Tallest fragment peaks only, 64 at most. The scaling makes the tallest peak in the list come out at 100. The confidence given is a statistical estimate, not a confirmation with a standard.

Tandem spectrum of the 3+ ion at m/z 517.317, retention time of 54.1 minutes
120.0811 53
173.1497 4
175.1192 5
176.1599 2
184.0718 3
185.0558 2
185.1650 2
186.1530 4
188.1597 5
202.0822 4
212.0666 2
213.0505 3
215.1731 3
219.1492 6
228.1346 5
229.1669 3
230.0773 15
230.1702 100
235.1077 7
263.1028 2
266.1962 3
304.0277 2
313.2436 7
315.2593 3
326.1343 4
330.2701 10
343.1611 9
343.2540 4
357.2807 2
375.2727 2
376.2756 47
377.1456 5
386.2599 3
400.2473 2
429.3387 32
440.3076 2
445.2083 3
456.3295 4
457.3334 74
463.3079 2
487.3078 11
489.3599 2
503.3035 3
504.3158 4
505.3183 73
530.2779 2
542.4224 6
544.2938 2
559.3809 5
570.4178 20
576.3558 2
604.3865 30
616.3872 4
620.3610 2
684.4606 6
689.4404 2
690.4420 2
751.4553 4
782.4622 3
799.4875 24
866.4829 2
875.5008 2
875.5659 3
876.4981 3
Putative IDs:
1) K(+229.16)VINDFVEK(+229.16) [90%]
2) (+229.16)-KVINDFVEK(+229.16) [5%]
Formula: C66[13C]8H122N14[15N]2O19 | Calculated monoisotopic mass: 1548.9281 Da | Intensity explained: 82% | Bonds covered: 7 of 8 | Neutral mass: 1548.929 Da | Stretches of unproven order: K1-V2
Annotation under the best match:
m/z 230.17: tag ion
m/z 457.33: b2
m/z 505.32: y2
m/z 120.08: F immonium
m/z 376.28: y1
m/z 429.34: a2
m/z 604.39: y3
m/z 799.49: b5
m/z 570.42: b3
m/z 230.08: internal-ND
m/z 487.31: y2-H2O
m/z 330.27: a1
m/z 343.16: internal-IND
m/z 235.11: internal-DF-CO
m/z 684.46: b4
m/z 542.42: a3
m/z 228.13: internal-IN
m/z 377.15: internal-NDF
m/z 202.08: internal-ND-CO
m/z 751.46: y4
m/z 782.46: b5-NH3
m/z 400.25: b5²⁺
m/z 263.10: internal-DF
m/z 440.31: b2-NH3
m/z 866.48: y5

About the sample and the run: The origin of the sample is Mus musculus. Digestion: trypsin. The instrument was Q Exactive HF.